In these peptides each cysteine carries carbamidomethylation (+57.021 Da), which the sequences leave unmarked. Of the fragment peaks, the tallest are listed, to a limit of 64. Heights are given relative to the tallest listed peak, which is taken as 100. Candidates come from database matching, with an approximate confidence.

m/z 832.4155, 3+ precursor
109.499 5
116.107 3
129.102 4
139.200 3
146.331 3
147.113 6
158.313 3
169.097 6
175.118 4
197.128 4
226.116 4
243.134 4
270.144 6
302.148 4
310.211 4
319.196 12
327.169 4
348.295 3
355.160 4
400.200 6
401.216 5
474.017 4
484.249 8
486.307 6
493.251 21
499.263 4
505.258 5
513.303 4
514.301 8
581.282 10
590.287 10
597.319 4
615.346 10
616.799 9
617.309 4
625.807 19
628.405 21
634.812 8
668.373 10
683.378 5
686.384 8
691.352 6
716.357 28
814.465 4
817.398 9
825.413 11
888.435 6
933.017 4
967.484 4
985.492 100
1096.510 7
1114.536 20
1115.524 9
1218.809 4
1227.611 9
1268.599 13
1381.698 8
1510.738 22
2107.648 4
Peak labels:
985.492  y9
716.357  y6
1510.738  b14
493.251  y9^2
1114.536  y10
625.807  b12-H2O^2
1268.599  b12
825.413  b7
590.287  b11-H2O^2
817.398  y7
1227.611  y11
634.812  b12^2
1381.698  b13
484.249  y9-H2O^2
1096.510  y10-H2O
691.352  b13^2
270.144  int PAT
888.435  y8
400.200  y7-H2O^2
169.097  int PA
505.258  b9^2
243.134  int LE
967.484  y9-H2O
175.118  y1
226.116  int PQ
499.263  b4
Leading candidate: LDNRPQTPSSTALEPATPEEVSR (prob. 0.90)
Precursor error: -2.1 ppm
Bond coverage: 10 of 22
Protein: Ran guanine nucleotide release factor (AXG93_2584s1440, A0A176VGS7)
Organism: Marchantia polymorpha
Order not fixed by the main ion series: L1-R4, P5-T7, P8-S9, S10-A12, P18-S22

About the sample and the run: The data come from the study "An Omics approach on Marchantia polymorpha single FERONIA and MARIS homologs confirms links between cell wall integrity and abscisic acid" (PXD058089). Material from Marchantia polymorpha was analysed. The sample: run type: fraction series; material: thallus with rhizoids; pooled conditions: Tak-1, Tak-2, Mpfer-1, Mpmri-1; extract: strong cation exchange fractionation; fraction: SCX fraction 5. The digest was prepared with trypsin. Tandem mass spectra were obtained on Q Exactive Plus by means of HCD fragmentation.